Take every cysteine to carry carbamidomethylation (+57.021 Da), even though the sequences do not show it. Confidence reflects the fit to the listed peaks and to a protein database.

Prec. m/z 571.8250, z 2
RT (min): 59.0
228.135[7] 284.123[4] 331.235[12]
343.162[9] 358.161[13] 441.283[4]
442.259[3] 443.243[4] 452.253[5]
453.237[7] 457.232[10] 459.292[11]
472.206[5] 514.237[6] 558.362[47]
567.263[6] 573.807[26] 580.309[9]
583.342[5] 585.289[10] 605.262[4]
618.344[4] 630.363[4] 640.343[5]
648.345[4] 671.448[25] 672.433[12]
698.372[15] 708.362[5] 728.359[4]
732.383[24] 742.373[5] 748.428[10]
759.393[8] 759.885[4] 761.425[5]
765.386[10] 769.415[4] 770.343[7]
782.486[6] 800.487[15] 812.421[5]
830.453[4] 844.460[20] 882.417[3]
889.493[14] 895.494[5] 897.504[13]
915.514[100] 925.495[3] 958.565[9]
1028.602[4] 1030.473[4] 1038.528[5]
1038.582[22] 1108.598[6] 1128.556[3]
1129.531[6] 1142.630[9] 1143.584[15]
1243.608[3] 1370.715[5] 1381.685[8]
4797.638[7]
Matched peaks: 331.24 y3 +LAK | 459.29 y4 +Q | 558.36 y5 +V | 671.45 y6 +I | 800.49 y7 +E | 915.51 y8 +D | 1028.60 y9 +L | 228.14 b2 +NL | 343.16 b3 +D | 472.21 b4 +E | 585.29 b5 +I | 812.42 b7 +VQ | 925.50 b8 +L | 441.28 y4-H2O | 442.26 y4-NH3 | 782.49 y7-H2O | 897.50 y8-H2O | 358.16 int(LDE) | 457.23 int(DEIV)
Peptide candidates:
1. NLDEIVQLAK	99%
Modifications: none
Elemental formula: C50H87N13O17
Calculated mass: 1141.6343 Da
Precursor error: +1.0 ppm
Intensity explained: 46%
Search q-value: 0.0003
Precursor neutral mass: 1141.635 Da

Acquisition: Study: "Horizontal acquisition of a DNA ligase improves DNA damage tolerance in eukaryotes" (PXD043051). The origin of the sample is Adineta vaga. Conditions of this sample: material: whole animal soluble protein extract. Protease for the digest: trypsin. Spectrometer: timsTOF Pro.